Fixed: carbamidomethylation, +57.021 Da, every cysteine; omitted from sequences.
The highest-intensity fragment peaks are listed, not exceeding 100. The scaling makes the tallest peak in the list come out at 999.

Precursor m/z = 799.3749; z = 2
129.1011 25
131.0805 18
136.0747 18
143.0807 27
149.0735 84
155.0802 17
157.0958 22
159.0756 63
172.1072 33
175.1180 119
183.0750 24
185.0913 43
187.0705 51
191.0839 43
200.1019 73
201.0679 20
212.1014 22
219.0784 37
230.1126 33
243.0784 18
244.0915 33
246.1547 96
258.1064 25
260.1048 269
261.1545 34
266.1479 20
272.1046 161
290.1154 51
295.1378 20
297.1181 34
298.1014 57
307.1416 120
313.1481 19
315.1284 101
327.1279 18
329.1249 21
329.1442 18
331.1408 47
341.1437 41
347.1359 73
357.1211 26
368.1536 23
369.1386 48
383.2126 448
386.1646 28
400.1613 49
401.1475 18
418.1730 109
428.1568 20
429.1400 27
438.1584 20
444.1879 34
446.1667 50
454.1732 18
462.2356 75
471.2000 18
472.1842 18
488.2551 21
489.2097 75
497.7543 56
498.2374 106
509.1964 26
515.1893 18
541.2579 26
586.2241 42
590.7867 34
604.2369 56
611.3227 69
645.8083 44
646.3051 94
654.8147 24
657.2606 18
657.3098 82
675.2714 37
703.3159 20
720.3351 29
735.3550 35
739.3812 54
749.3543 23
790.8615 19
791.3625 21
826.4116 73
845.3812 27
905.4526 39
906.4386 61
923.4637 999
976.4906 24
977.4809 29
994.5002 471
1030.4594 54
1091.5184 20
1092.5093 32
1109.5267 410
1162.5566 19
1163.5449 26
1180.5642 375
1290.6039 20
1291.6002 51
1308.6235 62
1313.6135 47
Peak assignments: [(175.1180, "y1 +R"), (246.1547, "y2 +A"), (383.2126, "y3 +H"), (498.2374, "y4 +D"), (611.3227, "y5 +L"), (739.3812, "y6 +Q"), (826.4116, "y7 +S"), (923.4637, "y8 +P"), (462.2356, "y8^2"), (994.5002, "y9 +A"), (497.7543, "y9^2"), (1109.5267, "y10 +D"), (1180.5642, "y11 +A"), (590.7867, "y11^2"), (1308.6235, "y12 +Q"), (654.8147, "y12^2"), (720.3351, "y13^2 +M"), (159.0756, "b2 +AS"), (290.1154, "b3 +M"), (418.1730, "b4 +Q"), (489.2097, "b5 +A"), (604.2369, "b6 +D"), (675.2714, "b7 +A"), (905.4526, "y8-H2O"), (906.4386, "y8-NH3"), (976.4906, "y9-H2O"), (977.4809, "y9-NH3"), (1091.5184, "y10-H2O"), (1092.5093, "y10-NH3"), (1162.5566, "y11-H2O"), (1163.5449, "y11-NH3"), (1290.6039, "y12-H2O"), (1291.6002, "y12-NH3"), (645.8083, "y12-H2O^2"), (646.3051, "y12-NH3^2"), (272.1046, "b3-H2O"), (400.1613, "b4-H2O"), (401.1475, "b4-NH3"), (471.2000, "b5-H2O"), (472.1842, "b5-NH3"), (586.2241, "b6-H2O"), (657.2606, "b7-H2O"), (131.0805, "a2"), (790.8615, "precursor-NH3^2"), (157.0958, "int PS-CO"), (172.1072, "int QA-CO"), (185.0913, "int PS"), (187.0705, "int AD"), (191.0839, "int SM-CO"), (200.1019, "int QA"), (201.0679, "int SM-H2O"), (219.0784, "int SM"), (258.1064, "int ADA"), (260.1048, "int MQ"), (295.1378, "int PSQ-H2O"), (313.1481, "int PSQ"), (315.1284, "int QAD"), (329.1249, "int SMQ-H2O"), (331.1408, "int MQA"), (347.1359, "int SMQ"), (386.1646, "int QADA"), (446.1667, "int MQAD"), (541.2579, "int PSQLD"), (791.3625, "precursor-NH3^2 isotope")]
Sequence: ASMQADAPSQLDHAR
ID confidence: 0.99
Mods: none
Monoisotopic mass: 1596.7315 Da
Mass error: +2.4 ppm
Bond coverage: 13 of 14
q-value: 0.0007
Neutral mass: 1596.735 Da
Specificity: one end was not made by the enzyme

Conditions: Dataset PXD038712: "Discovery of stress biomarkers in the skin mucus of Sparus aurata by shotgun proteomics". Species sampled: Sparus aurata. Recorded for this sample: material: skin mucus; treatment: hypoxia. The proteins were cleaved with trypsin. The mass spectrometer used for acquisition was Q Exactive.